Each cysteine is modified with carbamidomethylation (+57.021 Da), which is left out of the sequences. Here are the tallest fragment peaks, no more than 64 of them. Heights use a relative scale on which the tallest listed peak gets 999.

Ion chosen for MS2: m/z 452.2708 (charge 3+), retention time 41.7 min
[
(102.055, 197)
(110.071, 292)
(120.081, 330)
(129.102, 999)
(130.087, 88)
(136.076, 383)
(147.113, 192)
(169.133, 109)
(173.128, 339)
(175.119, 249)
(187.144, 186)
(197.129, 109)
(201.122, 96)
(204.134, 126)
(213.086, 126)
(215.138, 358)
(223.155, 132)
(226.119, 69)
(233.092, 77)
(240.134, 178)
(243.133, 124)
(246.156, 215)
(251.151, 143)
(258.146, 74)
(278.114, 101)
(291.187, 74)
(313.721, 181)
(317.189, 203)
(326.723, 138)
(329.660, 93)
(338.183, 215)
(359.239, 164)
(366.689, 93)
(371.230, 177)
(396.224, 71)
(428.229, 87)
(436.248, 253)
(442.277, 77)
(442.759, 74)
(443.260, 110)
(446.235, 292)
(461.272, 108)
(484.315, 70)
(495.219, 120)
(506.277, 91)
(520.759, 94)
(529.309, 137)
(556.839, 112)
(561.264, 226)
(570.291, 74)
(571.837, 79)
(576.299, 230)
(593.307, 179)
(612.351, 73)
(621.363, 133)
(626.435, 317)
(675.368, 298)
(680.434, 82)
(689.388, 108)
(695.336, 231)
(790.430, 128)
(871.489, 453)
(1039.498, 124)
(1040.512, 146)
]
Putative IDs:
* IEKLPVVDKEGK 0.99
Elemental formula: C61H107N15O19
Bond coverage: 10 of 11
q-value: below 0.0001
Protein match: Inosine-5'-monophosphate dehydrogenase (guaB, A0A139LT80)
Protein's organism: Bacteroides intestinalis
Neutral mass: 1353.791 Da
Residues whose order the peaks leave open: K9-E10
What each peak is: y_1-H2O+ at 129.10, y_8+ at 871.49, a_2+ at 215.14, y_6+ at 675.37, y_8++ at 436.25, y_5+ at 576.30, y_6++ at 338.18, Imm-E at 102.06, y_1+ at 147.11, b_3+ at 371.23, y_11++ at 621.36, y_2+ at 204.13, b_2+ at 243.13, y_10++ at 556.84, y_4-H2O+ at 443.26, y_4+ at 461.27, y_1-NH3+ at 130.09, b_6+ at 680.43, b_5++ at 291.19, y_11-H2O++ at 612.35, b_4+ at 484.32

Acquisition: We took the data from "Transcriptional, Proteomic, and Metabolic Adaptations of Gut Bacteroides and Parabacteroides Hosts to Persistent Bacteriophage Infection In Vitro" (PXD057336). Cleavage enzyme: trypsin. Spectra from Orbitrap Exploris 480, fragmentation method HCD.